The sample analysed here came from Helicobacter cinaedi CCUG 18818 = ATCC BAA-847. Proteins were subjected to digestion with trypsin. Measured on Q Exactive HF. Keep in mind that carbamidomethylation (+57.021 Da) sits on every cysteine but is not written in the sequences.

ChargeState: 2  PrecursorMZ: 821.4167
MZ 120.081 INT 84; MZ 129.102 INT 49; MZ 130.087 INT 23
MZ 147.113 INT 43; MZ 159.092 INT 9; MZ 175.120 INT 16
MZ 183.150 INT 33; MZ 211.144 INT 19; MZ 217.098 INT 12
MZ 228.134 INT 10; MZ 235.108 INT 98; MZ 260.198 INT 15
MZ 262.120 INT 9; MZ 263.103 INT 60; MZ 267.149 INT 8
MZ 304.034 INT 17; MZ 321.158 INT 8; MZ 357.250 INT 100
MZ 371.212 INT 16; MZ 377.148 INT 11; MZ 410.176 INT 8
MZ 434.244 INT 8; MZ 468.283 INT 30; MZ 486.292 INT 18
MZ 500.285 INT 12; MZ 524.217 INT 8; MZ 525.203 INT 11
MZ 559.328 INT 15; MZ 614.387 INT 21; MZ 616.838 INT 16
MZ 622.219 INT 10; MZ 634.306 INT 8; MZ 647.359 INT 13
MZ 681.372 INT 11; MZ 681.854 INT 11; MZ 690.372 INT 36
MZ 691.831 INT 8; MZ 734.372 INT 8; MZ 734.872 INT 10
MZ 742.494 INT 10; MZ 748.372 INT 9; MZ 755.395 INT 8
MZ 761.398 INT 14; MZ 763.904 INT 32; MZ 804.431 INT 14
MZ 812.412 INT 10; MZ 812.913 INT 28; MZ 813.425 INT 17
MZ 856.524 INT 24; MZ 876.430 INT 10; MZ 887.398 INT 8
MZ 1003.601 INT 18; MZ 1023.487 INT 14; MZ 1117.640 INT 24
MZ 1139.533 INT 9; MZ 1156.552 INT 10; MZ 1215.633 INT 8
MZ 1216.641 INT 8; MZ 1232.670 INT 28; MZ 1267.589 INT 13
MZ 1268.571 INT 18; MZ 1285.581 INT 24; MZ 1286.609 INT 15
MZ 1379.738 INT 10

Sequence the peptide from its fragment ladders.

Precursor (2+) at m/z 821.4167: neutral mass 1640.819 Da.

The y ions, taken from the C-terminus, build up from water plus a proton (19.018):
y1 147.113: +128.095 = K
y2 260.198: +113.085 = L/I
y3 357.250: +97.052 = P
y4 486.292: +129.042 = E
y5 614.387: +128.095 = K
y6 742.494: +128.107 = K
y7 856.524: +114.030 = N
y8 1003.601: +147.077 = F
y9 1117.640: +114.039 = N
y10 1232.670: +115.030 = D
y11 1379.738: +147.068 = F
Difference between MH+ and the last y ion: 262.09 = a gap that may be D + F, or M + M (this step gives no order)

b ladder, read from the N-terminal end, beginning with a proton (1.007):
b2 263.103: +262.096 = a gap that may be D + F, or M + M (this step gives no order)
b3 410.176: +147.073 = F
b4 525.203: +115.027 = D
b(n) 1156.552: +631.349 = residues not identified by this step
b(n) 1285.581: +129.029 = E
What is left from the last b ion to MH+ less water: 338.23 = residues not identified by this step

Putting the steps together: [262.096]FDNFNKKEPLK. This is not a full sequence. Mass does not tell L from I, so L stands for either.

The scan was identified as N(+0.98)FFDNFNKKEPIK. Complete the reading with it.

The gap of 262.096 is N(+0.98)F, calculated 262.095.
Whole peptide: calculated 1640.820 Da, measured 1640.819.

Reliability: high
Assignments:
Imm-F	120.081
y1-18	129.102
y1-17	130.087
y1	147.113
int. PI-28	183.150
int. PI	211.144
a2	235.108
y2	260.198
int. NF	262.120
b2	263.103
y3	357.250
int. FDN	377.148
b3	410.176
y4-18	468.283
y4	486.292
int. NKKE	500.285
int. FFDN	524.217
b4	525.203
y9(2+)	559.328
y5	614.387
y10(2+)	616.838
b5-17	622.219
y11-18(2+)	681.372
y11-17(2+)	681.854
y11(2+)	690.372
b11(2+)	691.831
y6	742.494
b12(2+)	748.372
y12-17(2+)	755.395
y12(2+)	763.904
parent-18(2+)	812.412
parent-17(2+)	812.913
y7	856.524
y8	1003.601
y9	1117.640
b9-17	1139.533
b9	1156.552
y10-17	1215.633
y10-17 13C	1216.641
y10	1232.670
b10-18	1267.589
b10-17	1268.571
b10	1285.581
y11	1379.738